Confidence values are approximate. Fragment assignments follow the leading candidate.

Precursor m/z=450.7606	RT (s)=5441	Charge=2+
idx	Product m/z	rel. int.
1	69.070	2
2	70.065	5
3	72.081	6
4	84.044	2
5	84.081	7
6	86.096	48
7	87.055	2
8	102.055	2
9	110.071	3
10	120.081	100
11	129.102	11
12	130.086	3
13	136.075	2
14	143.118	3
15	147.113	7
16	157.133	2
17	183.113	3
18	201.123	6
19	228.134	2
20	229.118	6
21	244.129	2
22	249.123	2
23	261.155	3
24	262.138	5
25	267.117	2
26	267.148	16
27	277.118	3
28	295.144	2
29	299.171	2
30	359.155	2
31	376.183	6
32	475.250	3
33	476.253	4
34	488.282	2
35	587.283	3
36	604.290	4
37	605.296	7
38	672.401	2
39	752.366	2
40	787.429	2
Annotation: 147.113: y1 | 261.155: y2 | 488.282: y4 | 672.401: y6 | 787.429: y7 | 229.118: b2 | 129.102: y1-H2O | 130.086: y1-NH3 | 244.129: y2-NH3 | 201.123: a2 | 299.171: int(ALN) | 84.081: immonium K-NH3 | 86.096: immonium L/I | 87.055: immonium N
Plausible peptides:
1) IDALNLNK - confident
Mods: none; Formula: C39H69N11O13; Theoretical neutral mass: 899.5076 Da; Precursor error: -1.1 ppm; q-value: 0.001; Taxon: Helicobacter pylori; Neutral mass: 899.507 Da; Residues whose order the peaks leave open: A3-L4, N5-L6

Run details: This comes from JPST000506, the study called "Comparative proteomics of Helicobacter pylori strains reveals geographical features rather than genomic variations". Recorded for this sample: organism: Helicobacter pylori. Proteins were proteolysed with trypsin.